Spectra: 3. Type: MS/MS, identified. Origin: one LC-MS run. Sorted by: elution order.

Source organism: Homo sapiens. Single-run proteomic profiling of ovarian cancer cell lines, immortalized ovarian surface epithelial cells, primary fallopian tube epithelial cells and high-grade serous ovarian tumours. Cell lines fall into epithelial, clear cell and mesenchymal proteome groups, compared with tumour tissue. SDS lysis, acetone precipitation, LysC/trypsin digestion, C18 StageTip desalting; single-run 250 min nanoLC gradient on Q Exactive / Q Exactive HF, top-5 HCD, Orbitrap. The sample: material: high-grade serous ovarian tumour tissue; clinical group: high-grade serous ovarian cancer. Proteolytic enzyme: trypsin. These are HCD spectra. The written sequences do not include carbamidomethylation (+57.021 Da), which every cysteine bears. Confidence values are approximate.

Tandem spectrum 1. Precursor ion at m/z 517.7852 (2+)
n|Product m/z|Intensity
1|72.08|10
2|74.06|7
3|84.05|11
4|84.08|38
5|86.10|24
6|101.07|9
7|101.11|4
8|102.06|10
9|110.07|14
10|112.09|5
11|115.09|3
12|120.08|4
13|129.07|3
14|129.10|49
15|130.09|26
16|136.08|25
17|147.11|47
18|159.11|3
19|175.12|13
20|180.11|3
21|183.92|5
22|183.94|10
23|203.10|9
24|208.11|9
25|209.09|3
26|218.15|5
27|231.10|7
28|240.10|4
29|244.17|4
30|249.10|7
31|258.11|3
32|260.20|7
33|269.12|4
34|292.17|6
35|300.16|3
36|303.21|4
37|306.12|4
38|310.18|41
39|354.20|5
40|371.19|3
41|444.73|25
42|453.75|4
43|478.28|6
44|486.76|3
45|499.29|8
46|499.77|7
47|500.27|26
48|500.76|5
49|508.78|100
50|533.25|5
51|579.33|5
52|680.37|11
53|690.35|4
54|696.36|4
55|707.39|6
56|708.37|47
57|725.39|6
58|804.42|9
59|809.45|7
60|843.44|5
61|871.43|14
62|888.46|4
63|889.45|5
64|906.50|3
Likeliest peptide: QPIRTEYK
Certainty: confident
Formula: C46H75N13O14; From protein: Pre-mRNA-processing-splicing factor 8 (PRPF8, Q6P2Q9); Protein positions: 306-313
Peak identities: 74.06 [imm T], 84.05 [imm E-H2O], 84.08 [imm K-NH3], 86.10 [imm L/I], 101.07 [a1], 101.11 [imm K], 102.06 [imm E], 112.09 [imm R-NH3], 129.10 [y1-H2O], 130.09 [y1-NH3], 136.08 [imm Y], 147.11 [y1], 203.10 [internal TE-CO], 208.11 [b2-H2O], 209.09 [b2-NH3], 231.10 [internal TE], 292.17 [y2-H2O], 310.18 [y2], 354.20 [b6-H2O++], 444.73 [b7++], 453.75 [y7++], 478.28 [b4-NH3], 508.78 [parent-H2O++], 579.33 [b5-NH3], 696.36 [y5], 707.39 [b6-H2O], 708.37 [b6-NH3], 725.39 [b6], 809.45 [y6], 871.43 [b7-NH3], 888.46 [b7], 906.50 [y7]

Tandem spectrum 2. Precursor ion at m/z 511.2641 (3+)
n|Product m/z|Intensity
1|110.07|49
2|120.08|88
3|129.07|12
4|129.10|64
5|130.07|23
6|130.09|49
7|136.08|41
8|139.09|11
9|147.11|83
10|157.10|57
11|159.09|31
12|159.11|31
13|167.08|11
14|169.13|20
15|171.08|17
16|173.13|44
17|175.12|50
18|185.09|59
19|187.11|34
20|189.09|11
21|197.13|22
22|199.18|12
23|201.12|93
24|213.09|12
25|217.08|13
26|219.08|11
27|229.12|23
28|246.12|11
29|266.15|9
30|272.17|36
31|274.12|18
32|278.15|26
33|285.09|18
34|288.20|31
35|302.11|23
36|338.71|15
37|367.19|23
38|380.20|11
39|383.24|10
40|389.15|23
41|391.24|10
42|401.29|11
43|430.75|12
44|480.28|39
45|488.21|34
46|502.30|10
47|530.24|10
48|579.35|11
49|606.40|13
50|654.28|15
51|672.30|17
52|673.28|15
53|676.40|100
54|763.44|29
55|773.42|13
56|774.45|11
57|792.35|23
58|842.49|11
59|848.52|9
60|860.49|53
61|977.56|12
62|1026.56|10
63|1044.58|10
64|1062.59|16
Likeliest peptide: VSWDPSPSPVLGYK
Certainty: confident
Formula: C72H106N16O21; From protein: Collagen alpha-1(XII) chain (COL12A1, Q99715); Protein positions: 2134-2147
Peak identities: 129.10 [y1-H2O], 130.09 [y1-NH3], 136.08 [imm Y], 147.11 [y1], 159.09 [imm W], 159.11 [a2], 187.11 [b2], 338.71 [y6++], 367.19 [y3], 389.15 [internal SWD], 430.75 [y8++], 480.28 [y4], 488.21 [b4], 579.35 [y5], 654.28 [b6-H2O], 672.30 [b6], 676.40 [y6], 763.44 [y7], 860.49 [y8], 1026.56 [y10-H2O], 1044.58 [y10]

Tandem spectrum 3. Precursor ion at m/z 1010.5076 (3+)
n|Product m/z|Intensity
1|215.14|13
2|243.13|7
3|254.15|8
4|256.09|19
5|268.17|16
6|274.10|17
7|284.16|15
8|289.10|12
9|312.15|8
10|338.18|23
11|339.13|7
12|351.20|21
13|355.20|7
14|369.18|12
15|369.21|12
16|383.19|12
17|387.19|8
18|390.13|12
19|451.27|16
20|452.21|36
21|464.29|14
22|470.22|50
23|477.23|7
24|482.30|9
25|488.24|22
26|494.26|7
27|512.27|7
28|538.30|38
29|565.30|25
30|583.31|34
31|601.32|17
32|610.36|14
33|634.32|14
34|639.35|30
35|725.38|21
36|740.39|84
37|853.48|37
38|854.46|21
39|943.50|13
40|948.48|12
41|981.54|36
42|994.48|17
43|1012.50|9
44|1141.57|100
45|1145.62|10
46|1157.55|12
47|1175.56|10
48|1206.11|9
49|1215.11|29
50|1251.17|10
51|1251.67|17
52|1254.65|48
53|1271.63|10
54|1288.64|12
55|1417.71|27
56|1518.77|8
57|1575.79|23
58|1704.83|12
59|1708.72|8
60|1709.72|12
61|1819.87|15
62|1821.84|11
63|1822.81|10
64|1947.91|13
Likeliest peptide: DASLTLPGLTIQDEGTYICQITTSLYR
Certainty: confident
Formula: C132H213N33O46S; From protein: Tapasin-related protein (TAPBPL, Q9BX59); Protein positions: 265-291
Peak identities: 215.14 [internal LT], 256.09 [b3-H2O], 268.17 [internal LPG], 274.10 [b3], 289.10 [internal CQ], 338.18 [y2], 369.18 [b4-H2O], 369.21 [internal TLPG], 387.19 [b4], 451.27 [y3], 470.22 [b5-H2O], 482.30 [internal PGLTI], 488.24 [b5], 538.30 [y4], 583.31 [b6-H2O], 601.32 [b6], 610.36 [internal PGLTIQ], 639.35 [y5], 740.39 [y6], 853.48 [y7], 981.54 [y8], 1141.57 [y9], 1206.11 [y21-H2O++], 1215.11 [y21++], 1254.65 [y10], 1271.63 [y22++], 1417.71 [y11], 1518.77 [y12], 1575.79 [y13], 1704.83 [y14], 1819.87 [y15], 1947.91 [y16]